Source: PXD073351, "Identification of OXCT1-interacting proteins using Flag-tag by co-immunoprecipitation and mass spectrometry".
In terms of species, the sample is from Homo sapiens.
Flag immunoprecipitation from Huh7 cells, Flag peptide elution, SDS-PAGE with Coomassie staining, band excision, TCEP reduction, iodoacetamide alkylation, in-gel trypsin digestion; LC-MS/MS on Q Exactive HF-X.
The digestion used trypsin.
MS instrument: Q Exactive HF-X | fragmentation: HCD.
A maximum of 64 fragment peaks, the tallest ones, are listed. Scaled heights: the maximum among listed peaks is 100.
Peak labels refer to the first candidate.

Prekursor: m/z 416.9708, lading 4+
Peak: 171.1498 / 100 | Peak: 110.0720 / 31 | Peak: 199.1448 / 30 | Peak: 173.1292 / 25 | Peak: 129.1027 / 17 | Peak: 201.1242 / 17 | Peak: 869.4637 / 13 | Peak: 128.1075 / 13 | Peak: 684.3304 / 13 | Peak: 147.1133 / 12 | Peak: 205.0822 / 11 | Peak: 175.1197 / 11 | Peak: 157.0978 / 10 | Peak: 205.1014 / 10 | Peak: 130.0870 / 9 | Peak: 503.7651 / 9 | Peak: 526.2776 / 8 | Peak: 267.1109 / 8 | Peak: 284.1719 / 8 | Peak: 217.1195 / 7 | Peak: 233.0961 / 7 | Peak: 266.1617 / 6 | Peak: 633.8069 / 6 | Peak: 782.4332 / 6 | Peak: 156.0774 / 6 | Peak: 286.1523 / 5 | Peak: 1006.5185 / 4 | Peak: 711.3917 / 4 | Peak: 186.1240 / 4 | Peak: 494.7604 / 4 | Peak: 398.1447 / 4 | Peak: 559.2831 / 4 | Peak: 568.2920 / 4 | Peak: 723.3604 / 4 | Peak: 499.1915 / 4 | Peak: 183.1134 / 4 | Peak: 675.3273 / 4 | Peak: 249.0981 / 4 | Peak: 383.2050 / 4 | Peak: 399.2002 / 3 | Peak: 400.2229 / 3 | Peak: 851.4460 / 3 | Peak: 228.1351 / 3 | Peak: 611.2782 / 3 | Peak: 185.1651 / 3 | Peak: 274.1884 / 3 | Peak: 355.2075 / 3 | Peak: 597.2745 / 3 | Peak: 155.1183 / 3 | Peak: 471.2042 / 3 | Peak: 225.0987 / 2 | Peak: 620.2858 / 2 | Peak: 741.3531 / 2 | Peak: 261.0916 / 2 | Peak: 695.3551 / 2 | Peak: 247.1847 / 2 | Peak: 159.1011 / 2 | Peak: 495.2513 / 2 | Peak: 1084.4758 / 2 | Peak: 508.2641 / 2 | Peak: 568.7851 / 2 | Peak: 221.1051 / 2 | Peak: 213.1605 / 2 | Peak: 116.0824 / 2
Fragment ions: 147.1133: y1 | 284.1719: y2 | 355.2075: y3 | 526.2776: y5 | 711.3917: y6 | 782.4332: y7 | 869.4637: y8 | 1006.5185: y9 | 503.7651: y9^2+ | 568.2920: y10^2+ | 633.8069: y11^2+ | 684.3304: y12^2+ | 199.1448: b2 | 129.1027: y1-H2O | 130.0870: y1-NH3 | 266.1617: y2-H2O | 383.2050: y7-NH3^2+ | 851.4460: y8-H2O | 494.7604: y9-H2O^2+ | 495.2513: y9-NH3^2+ | 559.2831: y10-H2O^2+ | 675.3273: y12-H2O^2+ | 171.1498: a2 | 173.1292: int VT-CO | 183.1134: int VT-H2O | 201.1242: int VT | 205.1014: int TM-CO | 225.0987: int HS | 233.0961: int TM | 249.0981: int EH-H2O | 261.0916: int ME | 267.1109: int EH | 110.0720: imm H
Proposed sequence: VVVTMEHSAK[Carbamidomethyl]GNAHK (confidence 75%)
Observed mass: 1663.854 Da